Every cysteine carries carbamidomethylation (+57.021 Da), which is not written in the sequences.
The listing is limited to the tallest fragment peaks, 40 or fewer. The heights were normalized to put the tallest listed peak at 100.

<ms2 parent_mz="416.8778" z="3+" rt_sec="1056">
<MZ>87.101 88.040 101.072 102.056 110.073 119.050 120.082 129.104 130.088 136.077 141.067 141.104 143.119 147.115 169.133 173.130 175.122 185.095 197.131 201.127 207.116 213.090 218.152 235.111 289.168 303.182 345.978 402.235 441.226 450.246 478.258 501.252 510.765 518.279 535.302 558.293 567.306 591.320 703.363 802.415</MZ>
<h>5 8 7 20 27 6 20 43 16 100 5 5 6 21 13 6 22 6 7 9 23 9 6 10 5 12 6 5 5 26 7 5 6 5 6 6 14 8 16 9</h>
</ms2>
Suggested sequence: YADPVNAHYAK
Chance of being right: 99%
Formula: C57H81N15O17
Theoretical neutral mass: 1247.5935 Da
Precursor mass error: +14.5 ppm
Explained intensity: 62%
Bond coverage: 6 of 10
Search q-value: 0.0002
From protein: Polypyrimidine tract-binding protein 3 (PTBP3, O95758)
Taxon: Homo sapiens
Measured neutral mass: 1247.612 Da
Termini: one end was not made by the enzyme
Fragment ions: 88.040 (imm. D); 110.073 (imm. H); 129.104 (y(1)-18); 130.088 (y(1)-17); 136.077 (imm. Y); 147.115 (y(1)); 185.095 (int(DP-28)); 197.131 (int(PV)); 201.127 (y(2)-17); 207.116 (a(2)); 213.090 (int(DP)); 218.152 (y(2)); 235.111 (b(2)); 450.246 (y(8)^2+); 501.252 (y(4)-17); 518.279 (y(4)); 703.363 (y(6))

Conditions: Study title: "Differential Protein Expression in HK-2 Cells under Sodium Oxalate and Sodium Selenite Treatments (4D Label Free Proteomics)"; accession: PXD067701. Sampled organism(s): Homo sapiens. The proteins had been digested by trypsin. Mass spectrometer: Q Exactive. Fragmentation method: HCD.